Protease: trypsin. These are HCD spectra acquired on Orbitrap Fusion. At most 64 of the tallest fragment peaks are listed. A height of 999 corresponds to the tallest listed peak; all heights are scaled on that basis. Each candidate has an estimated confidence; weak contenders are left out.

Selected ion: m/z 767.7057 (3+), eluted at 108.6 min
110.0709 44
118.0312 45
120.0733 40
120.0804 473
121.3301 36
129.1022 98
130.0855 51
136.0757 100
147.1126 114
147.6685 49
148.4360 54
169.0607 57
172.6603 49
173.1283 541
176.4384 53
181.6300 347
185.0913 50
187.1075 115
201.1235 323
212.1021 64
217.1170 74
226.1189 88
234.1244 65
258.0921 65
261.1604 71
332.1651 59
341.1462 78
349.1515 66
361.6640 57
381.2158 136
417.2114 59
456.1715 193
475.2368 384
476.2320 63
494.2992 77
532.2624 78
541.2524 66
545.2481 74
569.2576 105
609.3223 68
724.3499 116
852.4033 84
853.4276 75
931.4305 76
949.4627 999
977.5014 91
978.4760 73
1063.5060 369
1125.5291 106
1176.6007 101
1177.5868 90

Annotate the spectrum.
147.1126 y(1) +K; 381.2158 y(3) +SF; 494.2992 y(4) +L; 609.3223 y(5) +D; 724.3499 y(6) +D; 852.4033 y(7) +Q; 949.4627 y(8) +P; 475.2368 y(8)^2; 1063.5060 y(9) +N; 532.2624 y(9)^2; 1176.6007 y(10) +L; 201.1235 b(2) +SL; 332.1651 b(3) +M; 1125.5291 b(11); 129.1022 y(1)-H2O; 130.0855 y(1)-NH3; 173.1283 a(2); 187.1075 int. SV; 212.1021 int. NP; 226.1189 int. PQ; 261.1604 int. FL; 341.1462 int. PQD; 349.1515 int. SNF; 456.1715 int. PQDD; 569.2576 int. PQDDL; 120.0804 Imm-F

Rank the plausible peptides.
SLMGSVTTSNFLNPQDDLSFK - almost certain, 99%